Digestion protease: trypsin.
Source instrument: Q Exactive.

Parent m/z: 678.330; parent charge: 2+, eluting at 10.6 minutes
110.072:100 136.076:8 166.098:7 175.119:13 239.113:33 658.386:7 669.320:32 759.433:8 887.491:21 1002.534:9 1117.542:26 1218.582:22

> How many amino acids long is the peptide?
Number of residues: 12.

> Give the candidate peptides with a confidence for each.
HTDDQTTSPVVR, probability 0.99

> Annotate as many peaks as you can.
imm(H) at 110.072, y1 at 175.119, b2 at 239.113, y6 at 658.386, prec-18^2 at 669.320, y7 at 759.433, y8 at 887.491, y10 at 1117.542, y11 at 1218.582

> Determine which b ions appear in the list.
b2.

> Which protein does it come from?
SMP-30/Gluconolactonase/LRE-like region domain-containing protein (AFUA_8G01980, Q4WBE2, Aspergillus fumigatus), residues 87 to 98.